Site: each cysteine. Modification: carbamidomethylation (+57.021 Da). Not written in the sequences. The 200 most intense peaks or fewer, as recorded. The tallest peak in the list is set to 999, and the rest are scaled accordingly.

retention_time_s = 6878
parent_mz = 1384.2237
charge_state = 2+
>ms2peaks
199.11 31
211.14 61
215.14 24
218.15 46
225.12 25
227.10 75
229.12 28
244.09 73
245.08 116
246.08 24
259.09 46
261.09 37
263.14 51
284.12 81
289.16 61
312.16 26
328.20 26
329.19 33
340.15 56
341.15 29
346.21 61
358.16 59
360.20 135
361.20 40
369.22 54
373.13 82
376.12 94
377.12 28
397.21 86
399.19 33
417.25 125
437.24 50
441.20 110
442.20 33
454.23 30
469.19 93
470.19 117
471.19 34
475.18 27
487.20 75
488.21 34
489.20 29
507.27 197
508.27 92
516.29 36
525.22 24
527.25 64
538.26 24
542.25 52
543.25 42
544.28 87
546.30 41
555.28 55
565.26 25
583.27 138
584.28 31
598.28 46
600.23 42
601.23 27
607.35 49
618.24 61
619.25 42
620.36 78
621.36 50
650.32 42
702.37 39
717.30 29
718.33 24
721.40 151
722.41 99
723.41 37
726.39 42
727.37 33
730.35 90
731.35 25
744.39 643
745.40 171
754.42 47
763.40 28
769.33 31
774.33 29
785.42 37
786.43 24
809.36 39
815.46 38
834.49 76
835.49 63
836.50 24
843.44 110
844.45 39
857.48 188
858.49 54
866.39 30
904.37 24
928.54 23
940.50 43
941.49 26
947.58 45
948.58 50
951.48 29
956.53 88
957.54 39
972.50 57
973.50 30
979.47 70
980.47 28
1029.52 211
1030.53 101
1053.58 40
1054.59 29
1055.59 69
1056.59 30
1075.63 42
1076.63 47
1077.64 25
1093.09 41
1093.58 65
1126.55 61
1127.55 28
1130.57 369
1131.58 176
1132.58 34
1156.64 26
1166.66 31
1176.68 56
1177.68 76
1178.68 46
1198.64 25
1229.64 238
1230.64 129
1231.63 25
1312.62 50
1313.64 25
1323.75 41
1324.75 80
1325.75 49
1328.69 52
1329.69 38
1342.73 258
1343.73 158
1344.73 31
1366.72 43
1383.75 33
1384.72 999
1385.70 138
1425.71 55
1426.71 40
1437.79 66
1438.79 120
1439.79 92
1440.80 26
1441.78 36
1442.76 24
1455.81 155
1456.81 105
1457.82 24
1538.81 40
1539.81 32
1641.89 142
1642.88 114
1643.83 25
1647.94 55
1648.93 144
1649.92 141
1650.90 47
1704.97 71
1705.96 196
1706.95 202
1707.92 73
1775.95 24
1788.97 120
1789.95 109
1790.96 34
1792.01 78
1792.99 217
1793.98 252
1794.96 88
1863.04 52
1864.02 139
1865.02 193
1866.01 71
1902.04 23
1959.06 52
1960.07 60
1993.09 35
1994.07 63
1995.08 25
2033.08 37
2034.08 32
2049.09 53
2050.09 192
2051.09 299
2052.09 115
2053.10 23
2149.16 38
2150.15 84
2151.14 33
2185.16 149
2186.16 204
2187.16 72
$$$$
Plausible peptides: {"GGEEPLPEGLFWLLVTGDIPTEAQAK": "90%"}
PTMs: none
Formula: C127H195N29O40
Theoretical neutral mass: 2766.4116 Da
Precursor error: +7.7 ppm
Explained intensity: 42%
Bond coverage: 19 of 25
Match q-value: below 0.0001
Organism: Bombyx mori
Order taken from the database: G1-E3, P7-E8, P20-E22, A25-K26
Peak labels: 218.15 y2; 346.21 y3; 417.25 y4; 744.39 y7; 857.48 y8; 972.50 y9; 1029.52 y10; 1130.57 y11; 1229.64 y12; 1342.73 y13; 1455.81 y14; 1641.89 y15; 1788.97 y16; 1902.04 y17; 1959.06 y18; 2185.16 y20; 1093.09 y20++; 244.09 b3; 373.13 b4; 470.19 b5; 583.27 b6; 809.36 b8; 866.39 b9; 979.47 b10; 1126.55 b11; 1312.62 b12; 1425.71 b13; 1538.81 b14; 328.20 y3-H2O; 329.19 y3-NH3; 727.37 y7-NH3; 1437.79 y14-H2O; 1438.79 y14-NH3; 565.26 b6-H2O; 555.28 a6; 951.48 a10; 199.11 int(PT); 211.14 int(PL); 227.10 int(EP); 229.12 int(DI); 259.09 int(EE); 284.12 int(PEG); 397.21 int(LPEG); 437.24 int(EPLP); 527.25 int(PTEAQ); 544.28 int(PEGLF); 598.28 int(PTEAQA); 607.35 int(PLPEGL); 471.19 b5 M+1; 584.28 b6 M+1; 745.40 y7 M+1; 858.49 y8 M+1; 973.50 y9 M+1; 980.47 b10 M+1; 1030.53 y10 M+1; 1093.58 y20++ M+1; 1127.55 b11 M+1; 1131.58 y11 M+1; 1132.58 y11 M+2; 1230.64 y12 M+1; 1343.73 y13 M+1; 1344.73 y13 M+2; 1426.71 b13 M+1; 1439.79 y14-NH3 M+1; 1440.80 y14-NH3 M+2; 1456.81 y14 M+1; 1457.82 y14 M+2; 1539.81 b14 M+1; 1642.88 y15 M+1; 1960.07 y18 M+1; 2186.16 y20 M+1; 2187.16 y20 M+2

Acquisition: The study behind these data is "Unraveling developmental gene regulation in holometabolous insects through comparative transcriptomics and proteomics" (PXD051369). The sample originates from Bombyx mori. Experimental condition: material: whole animal; time: pupa, day 3 post-pupation; stage: pupa. Enzyme used for proteolysis: trypsin. The measurements used Orbitrap Exploris 480 as the mass spectrometer and HCD for fragmentation.